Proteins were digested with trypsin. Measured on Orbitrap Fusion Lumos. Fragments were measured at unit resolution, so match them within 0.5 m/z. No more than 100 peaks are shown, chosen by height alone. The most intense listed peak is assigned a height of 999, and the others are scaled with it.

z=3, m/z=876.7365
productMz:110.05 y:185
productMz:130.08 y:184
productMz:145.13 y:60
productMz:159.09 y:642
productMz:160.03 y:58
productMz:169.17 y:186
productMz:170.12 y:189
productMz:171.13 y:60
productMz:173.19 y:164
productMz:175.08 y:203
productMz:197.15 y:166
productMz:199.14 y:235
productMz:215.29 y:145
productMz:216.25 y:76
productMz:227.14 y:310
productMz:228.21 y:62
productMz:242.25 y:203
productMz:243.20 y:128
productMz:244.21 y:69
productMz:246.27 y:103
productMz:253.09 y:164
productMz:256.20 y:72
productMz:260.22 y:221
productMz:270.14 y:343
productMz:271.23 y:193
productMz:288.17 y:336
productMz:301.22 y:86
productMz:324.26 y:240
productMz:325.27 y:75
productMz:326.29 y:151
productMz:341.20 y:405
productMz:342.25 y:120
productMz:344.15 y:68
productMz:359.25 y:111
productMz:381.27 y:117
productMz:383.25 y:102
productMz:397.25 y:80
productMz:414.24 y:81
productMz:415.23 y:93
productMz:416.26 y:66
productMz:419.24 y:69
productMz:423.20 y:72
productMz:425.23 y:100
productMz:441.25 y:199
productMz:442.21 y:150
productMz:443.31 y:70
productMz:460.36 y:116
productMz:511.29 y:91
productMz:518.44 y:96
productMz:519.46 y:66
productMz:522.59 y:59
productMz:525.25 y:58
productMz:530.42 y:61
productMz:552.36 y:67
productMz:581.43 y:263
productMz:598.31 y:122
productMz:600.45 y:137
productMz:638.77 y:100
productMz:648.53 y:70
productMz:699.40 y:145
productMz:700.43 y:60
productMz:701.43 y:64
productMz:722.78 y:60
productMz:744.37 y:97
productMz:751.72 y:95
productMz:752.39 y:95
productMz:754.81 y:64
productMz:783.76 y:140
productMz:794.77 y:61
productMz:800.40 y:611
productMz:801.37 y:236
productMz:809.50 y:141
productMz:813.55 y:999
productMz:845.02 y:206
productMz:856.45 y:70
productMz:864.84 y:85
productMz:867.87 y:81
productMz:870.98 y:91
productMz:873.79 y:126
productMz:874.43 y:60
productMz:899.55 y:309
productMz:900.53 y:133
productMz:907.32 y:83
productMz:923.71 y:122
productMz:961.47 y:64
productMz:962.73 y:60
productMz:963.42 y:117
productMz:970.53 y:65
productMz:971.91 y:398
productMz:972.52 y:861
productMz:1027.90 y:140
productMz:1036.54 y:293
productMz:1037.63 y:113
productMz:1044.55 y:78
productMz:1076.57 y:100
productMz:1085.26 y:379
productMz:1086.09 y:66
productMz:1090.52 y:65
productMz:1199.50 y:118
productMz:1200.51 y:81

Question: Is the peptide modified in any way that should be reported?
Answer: None to report.

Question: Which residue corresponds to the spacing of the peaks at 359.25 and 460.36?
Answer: The spacing of 101.11 matches threonine (T), whose residue mass is 101.05.

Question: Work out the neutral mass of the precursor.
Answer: A neutral mass of 2627.188 Da follows from (m/z − 1.00728) × 3.

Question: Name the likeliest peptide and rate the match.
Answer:
1. WTATPEPVEDTSDYHVTTSQHAR (near certain, 99%)

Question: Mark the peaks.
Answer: 175.08 y1, 246.27 y2, 383.25 y3, 511.29 y4, 256.20 y4 2+, 598.31 y5, 699.40 y6, 800.40 y7, 899.55 y8, 1036.54 y9, 1199.50 y10, 600.45 y10 2+, 701.43 y12 2+, 809.50 y14 2+, 873.79 y15 2+, 923.71 y16 2+, 971.91 y17 2+, 1085.26 y19 2+, 288.17 b2, 359.25 b3, 460.36 b4, 270.14 b2-H2O, 341.20 b3-H2O, 856.45 b15-H2O 2+, 260.22 a2, 870.98 precursor-H2O 3+, 110.05 Imm-H, 159.09 Imm-W, 700.43 y6 13C, 801.37 y7 13C, 900.53 y8 13C, 1037.63 y9 13C, 1200.51 y10 13C